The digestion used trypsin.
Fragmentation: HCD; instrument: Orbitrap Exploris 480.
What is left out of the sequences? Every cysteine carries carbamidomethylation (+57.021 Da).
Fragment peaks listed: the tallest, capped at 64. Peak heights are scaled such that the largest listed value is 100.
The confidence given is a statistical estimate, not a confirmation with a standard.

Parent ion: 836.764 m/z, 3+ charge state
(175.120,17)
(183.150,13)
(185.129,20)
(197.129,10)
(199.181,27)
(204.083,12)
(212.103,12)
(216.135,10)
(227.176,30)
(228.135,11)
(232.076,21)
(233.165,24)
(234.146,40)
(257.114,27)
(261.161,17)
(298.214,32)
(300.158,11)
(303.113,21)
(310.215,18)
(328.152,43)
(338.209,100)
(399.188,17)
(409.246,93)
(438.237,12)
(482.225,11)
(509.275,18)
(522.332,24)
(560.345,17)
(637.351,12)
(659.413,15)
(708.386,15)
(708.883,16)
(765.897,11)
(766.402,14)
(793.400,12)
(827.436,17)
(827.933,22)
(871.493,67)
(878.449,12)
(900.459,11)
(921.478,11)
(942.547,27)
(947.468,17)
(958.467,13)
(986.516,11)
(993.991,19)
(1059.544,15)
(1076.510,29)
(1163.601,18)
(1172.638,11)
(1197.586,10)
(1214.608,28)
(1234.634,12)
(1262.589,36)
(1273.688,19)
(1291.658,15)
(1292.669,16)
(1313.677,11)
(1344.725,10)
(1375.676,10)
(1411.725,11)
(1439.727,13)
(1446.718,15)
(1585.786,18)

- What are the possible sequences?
  (-17.03)-QIIALACAVGNTVNNDPDVGDKLK
Reliability: very strong
Lower-ranked matches: none found

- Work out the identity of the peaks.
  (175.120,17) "?"
(183.150,13) "?"
(185.129,20) "?"
(197.129,10) "a2"
(199.181,27) "?"
(204.083,12) "?"
(212.103,12) "?"
(216.135,10) "?"
(227.176,30) "?"
(228.135,11) "internal AVG"
(232.076,21) "?"
(233.165,24) "?"
(234.146,40) "?"
(257.114,27) "?"
(261.161,17) "?"
(298.214,32) "internal IIA"
(300.158,11) "?"
(303.113,21) "internal ACA"
(310.215,18) "a3"
(328.152,43) "?"
(338.209,100) "b3"
(399.188,17) "?"
(409.246,93) "b4"
(438.237,12) "?"
(482.225,11) "?"
(509.275,18) "?"
(522.332,24) "b5"
(560.345,17) "y5"
(637.351,12) "?"
(659.413,15) "y6"
(708.386,15) "?"
(708.883,16) "?"
(765.897,11) "?"
(766.402,14) "?"
(793.400,12) "y15²⁺"
(827.436,17) "?"
(827.933,22) "?"
(871.493,67) "y8"
(878.449,12) "y17²⁺"
(900.459,11) "?"
(921.478,11) "?"
(942.547,27) "?"
(947.468,17) "?"
(958.467,13) "y18²⁺"
(986.516,11) "y9"
(993.991,19) "y19²⁺"
(1059.544,15) "?"
(1076.510,29) "?"
(1163.601,18) "?"
(1172.638,11) "?"
(1197.586,10) "y11-NH3"
(1214.608,28) "y11"
(1234.634,12) "?"
(1262.589,36) "?"
(1273.688,19) "?"
(1291.658,15) "?"
(1292.669,16) "?"
(1313.677,11) "y12"
(1344.725,10) "?"
(1375.676,10) "?"
(1411.725,11) "?"
(1439.727,13) "?"
(1446.718,15) "?"
(1585.786,18) "y15"

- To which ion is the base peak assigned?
  The ion at m/z 338.209 is b3, corresponding to the first 3 residues (QII), charge 1+.

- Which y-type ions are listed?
  y5, y6, y8, y9, y11, y12, y15, y17, y18 and y19.